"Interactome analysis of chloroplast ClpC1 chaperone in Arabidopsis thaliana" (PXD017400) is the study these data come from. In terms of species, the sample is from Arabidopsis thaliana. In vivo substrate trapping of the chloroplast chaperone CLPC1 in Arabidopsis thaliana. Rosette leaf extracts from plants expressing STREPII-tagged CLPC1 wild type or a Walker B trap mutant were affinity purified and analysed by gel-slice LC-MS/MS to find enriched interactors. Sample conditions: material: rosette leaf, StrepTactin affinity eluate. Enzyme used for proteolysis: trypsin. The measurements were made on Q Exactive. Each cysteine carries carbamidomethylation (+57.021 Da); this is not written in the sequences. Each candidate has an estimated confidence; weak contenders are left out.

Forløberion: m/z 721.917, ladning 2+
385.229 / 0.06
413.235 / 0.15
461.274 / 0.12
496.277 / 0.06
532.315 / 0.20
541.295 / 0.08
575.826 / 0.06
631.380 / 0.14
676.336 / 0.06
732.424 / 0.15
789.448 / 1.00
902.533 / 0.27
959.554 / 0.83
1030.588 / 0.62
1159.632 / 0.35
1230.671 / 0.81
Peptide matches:
- LVAEAGIGTVASGVAK (very high, 99%)
Modifications: none; Chemical formula: C63H111N17O21; Share of listed intensity explained: 95%; Order not fixed by the main ion series: L1-V2, S12-K16
Assignments:
385.229 / 0.06 [?]
413.235 / 0.15 [b4]
461.274 / 0.12 [y5]
496.277 / 0.06 [?]
532.315 / 0.20 [y6]
541.295 / 0.08 [b6]
575.826 / 0.06 [?]
631.380 / 0.14 [y7]
676.336 / 0.06 [?]
732.424 / 0.15 [y8]
789.448 / 1.00 [y9]
902.533 / 0.27 [y10]
959.554 / 0.83 [y11]
1030.588 / 0.62 [y12]
1159.632 / 0.35 [y13]
1230.671 / 0.81 [y14]